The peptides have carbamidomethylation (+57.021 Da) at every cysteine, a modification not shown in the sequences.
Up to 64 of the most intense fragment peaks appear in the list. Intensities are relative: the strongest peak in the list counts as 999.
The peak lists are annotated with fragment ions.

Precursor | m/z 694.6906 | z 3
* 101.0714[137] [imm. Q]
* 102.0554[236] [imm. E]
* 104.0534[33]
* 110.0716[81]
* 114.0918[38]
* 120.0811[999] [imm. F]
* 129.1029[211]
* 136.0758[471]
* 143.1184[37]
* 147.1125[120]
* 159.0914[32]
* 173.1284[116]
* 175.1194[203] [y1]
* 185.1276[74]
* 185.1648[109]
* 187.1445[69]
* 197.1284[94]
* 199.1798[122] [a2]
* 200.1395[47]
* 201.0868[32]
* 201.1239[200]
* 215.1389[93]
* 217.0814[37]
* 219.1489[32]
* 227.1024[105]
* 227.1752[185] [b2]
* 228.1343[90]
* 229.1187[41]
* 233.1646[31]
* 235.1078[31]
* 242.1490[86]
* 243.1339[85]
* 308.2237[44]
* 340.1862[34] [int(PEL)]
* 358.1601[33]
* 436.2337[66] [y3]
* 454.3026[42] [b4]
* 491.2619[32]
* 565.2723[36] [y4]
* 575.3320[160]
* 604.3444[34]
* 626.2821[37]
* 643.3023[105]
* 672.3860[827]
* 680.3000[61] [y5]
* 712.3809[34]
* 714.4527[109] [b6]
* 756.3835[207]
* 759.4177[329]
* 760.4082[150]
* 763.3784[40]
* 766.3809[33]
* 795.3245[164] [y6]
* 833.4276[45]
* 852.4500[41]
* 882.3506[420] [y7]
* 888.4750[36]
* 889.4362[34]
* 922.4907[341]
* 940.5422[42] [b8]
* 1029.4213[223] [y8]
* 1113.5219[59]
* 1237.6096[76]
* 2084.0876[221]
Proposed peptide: LLVQLFPELFSDDEFNR
Est. probability: 99%
Modified residues: none; Chemical formula: C97H144N22O29; Theoretical neutral mass: 2081.0470 Da; Matched intensity: 37%; Backbone bonds with an ion: 11 of 16; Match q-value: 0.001; Protein match: BEN domain containing 3 (BEND3, A0A8V0YMW6); Protein's organism: Gallus gallus; Neutral mass: 2081.050 Da

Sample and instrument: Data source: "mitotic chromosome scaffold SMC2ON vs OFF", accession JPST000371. Sample from Gallus gallus. Mitotic chromosome scaffolds isolated from SILAC-labelled cells with SMC2 on or off, mixed, digested and analysed by LC-MS/MS with HCD on an LTQ Orbitrap Velos. Recorded for this sample: material: mitotic chromosome scaffold; silac mix: SMC2 on versus SMC2 off. The digest was prepared with trypsin. The instrument in this experiment was LTQ Orbitrap Velos.